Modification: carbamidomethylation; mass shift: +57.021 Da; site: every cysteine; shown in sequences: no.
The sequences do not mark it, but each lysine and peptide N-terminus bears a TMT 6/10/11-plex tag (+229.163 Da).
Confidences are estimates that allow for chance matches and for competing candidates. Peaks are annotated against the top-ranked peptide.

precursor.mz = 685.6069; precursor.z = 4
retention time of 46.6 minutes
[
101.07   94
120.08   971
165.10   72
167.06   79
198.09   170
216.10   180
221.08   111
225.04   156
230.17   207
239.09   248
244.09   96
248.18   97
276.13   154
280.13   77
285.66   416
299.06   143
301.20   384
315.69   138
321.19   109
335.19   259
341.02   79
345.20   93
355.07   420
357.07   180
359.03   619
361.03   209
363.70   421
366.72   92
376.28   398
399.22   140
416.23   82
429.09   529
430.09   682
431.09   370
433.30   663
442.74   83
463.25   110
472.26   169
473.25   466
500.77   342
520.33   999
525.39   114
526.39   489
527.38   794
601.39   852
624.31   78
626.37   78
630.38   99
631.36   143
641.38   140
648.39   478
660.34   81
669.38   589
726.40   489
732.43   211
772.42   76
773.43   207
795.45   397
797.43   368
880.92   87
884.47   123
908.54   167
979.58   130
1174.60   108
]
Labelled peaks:
  101.07 Q immonium
  120.08 F immonium
  198.09 internal-GAS-H2O
  216.10 internal-GAS
  230.17 whole tag
  315.69 y4-H2O++
  345.20 b1
  376.28 y1
  416.23 b2
  433.30 y2
  473.25 b3
  520.33 y3
  630.38 y4-H2O
  631.36 y4-NH3
  641.38 a5
  648.39 y4
  669.38 b5
  726.40 b6
  795.45 y5
  797.43 b7
  884.47 b8
  908.54 y6
  979.58 y7
Proposed peptides:
1) DAGPVGASSN[+0.9840]GFNENLALFQSGK: moderate, 65%
2) DAGPVGASSNGFN[+0.9840]ENLALFQSGK: very low, 15%
3) DAGPVGASSNGFNEN[+0.9840]LALFQSGK: very low, 10%

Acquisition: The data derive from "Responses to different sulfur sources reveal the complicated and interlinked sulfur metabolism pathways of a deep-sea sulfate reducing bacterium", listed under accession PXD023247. The sample was prepared from Oceanidesulfovibrio marinus. Experimental condition: run type: fraction series; strain: CS1; material: cells. The protease here was trypsin. Data were collected with HCD fragmentation on Q Exactive Plus.